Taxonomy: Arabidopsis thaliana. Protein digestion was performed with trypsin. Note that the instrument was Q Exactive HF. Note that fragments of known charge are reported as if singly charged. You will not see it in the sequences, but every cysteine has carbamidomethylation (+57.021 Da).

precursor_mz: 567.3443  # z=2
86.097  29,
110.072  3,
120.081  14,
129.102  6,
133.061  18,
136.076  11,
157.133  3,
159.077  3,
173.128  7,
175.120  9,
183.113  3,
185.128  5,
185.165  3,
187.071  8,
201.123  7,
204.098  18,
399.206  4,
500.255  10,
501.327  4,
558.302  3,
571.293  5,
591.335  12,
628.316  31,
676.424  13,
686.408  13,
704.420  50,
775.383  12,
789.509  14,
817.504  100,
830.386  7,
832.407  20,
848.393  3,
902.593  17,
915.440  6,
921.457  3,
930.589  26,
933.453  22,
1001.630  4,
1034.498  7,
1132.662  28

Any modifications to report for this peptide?
The answer is no.

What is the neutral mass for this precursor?
1132.674 Da, where the mass equals 2 times (m/z − 1.00728).

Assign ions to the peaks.
133.061 [y1] | 204.098 [y2] | 591.335 [b5] | 704.420 [b6] | 817.504 [b7] | 930.589 [b8] | 1001.630 [b9] | 187.071 [y2-NH3] | 686.408 [b6-H2O] | 676.424 [a6] | 789.509 [a7] | 902.593 [a8] | 157.133 [int. IA-CO] | 173.128 [int. SI-CO] | 183.113 [int. SI-H2O] | 185.128 [int. IA] | 201.123 [int. SI] | 86.097 [immonium L/I] | 110.072 [immonium H]

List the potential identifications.
RPIHSILIAN
Certainty: 0.99

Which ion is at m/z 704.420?
The m/z 704.420 peak is b6, meaning the first 6 residues (RPIHSI), charge 1+.

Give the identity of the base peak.
m/z 817.504: b7, the first 7 residues (RPIHSIL), charge 1+.

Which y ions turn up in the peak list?
y1 and y2.